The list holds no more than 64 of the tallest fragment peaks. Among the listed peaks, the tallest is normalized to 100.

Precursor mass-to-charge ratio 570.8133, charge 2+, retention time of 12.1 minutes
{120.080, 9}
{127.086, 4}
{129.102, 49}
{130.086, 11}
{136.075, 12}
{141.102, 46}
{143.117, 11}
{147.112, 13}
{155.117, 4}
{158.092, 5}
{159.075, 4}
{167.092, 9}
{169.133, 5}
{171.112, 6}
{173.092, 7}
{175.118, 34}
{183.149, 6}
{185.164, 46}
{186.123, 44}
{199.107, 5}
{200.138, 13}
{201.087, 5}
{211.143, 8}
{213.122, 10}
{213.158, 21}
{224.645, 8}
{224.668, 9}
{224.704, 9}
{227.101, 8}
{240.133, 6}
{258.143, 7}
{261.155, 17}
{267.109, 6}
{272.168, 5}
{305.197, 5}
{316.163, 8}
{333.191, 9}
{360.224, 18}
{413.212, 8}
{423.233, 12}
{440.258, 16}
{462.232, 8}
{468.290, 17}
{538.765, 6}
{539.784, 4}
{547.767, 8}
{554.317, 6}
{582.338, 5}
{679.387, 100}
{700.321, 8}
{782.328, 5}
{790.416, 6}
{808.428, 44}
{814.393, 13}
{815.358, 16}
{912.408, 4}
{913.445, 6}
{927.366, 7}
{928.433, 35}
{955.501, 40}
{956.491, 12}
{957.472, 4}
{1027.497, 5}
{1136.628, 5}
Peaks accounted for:
175.118 y1
440.258 y4
582.338 y6
679.387 y7
808.428 y8
955.501 y9
186.123 b1
333.191 b2
462.232 b3
158.092 y1-NH3
423.233 y4-NH3
790.416 y8-H2O
316.163 b2-NH3
305.197 a2
240.133 internal PAA
120.080 Imm-F
Possible sequences:
  [+57.0215]-KFEPAAPPAR - 0.80
  K[+57.0215]FEPAAPPAR - 0.05
The peaks do not settle the modification site.
Neutral mass: 1139.612 Da

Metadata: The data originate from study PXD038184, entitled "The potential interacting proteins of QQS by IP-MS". Taxonomy: Arabidopsis thaliana. Sample conditions: material: anthers; time: flower stage 12-15; extract: immunoprecipitate. Proteolysis was carried out with trypsin. Setup: LTQ, HCD.